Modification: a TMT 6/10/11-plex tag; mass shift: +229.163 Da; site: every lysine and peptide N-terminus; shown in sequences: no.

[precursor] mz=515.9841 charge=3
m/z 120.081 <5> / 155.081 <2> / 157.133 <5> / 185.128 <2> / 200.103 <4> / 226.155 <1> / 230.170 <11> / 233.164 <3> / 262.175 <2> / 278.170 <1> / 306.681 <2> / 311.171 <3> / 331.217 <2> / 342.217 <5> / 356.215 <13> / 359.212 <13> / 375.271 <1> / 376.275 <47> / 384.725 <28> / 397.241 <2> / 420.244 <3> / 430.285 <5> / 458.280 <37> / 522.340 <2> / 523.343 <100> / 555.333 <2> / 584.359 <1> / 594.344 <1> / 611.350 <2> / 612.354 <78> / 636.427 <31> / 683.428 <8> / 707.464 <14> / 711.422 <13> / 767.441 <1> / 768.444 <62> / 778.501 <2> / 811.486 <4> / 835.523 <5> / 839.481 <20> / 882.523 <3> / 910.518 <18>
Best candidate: EVPGVGAALFK (99%)
Modified residues: only the fixed ones | Elemental formula: C67[13C]8H122N14[15N]2O18 | Calculated monoisotopic mass: 1544.9332 Da | Precursor mass error: -1.8 ppm | Explained intensity: 89% | Bonds covered: 10 of 10 | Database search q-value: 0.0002 | Protein match: Protein mesh (mesh, Q0KHY3) | Protein positions: 1026-1036 | Organism: Drosophila melanogaster
Interpreted peaks:
120.081	imm F
155.081	int. PG
157.133	int. AL-CO
185.128	int. AL
200.103	int. GAA
230.170	tag ion
262.175	y2++
311.171	int. PGVG
331.217	a1
359.212	b1
376.275	y1
430.285	a2
458.280	b2
523.343	y2
555.333	b3
584.359	a4
594.344	b4-H2O
612.354	b4
636.427	y3
683.428	a5
707.464	y4
711.422	b5
768.444	b6
778.501	y5
811.486	a7
835.523	y6
839.481	b7
882.523	a8
910.518	b8

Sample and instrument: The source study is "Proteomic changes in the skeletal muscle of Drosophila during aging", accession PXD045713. Source organism: Drosophila melanogaster. Recorded for this sample: run type: fraction series; strain: w1118; material: thorax (skeletal muscle), male; mixed conditions: age 1 week and 8 weeks; fraction: 1. Protease for the digest: trypsin. The spectra come from Orbitrap Fusion, and fragmentation was by HCD.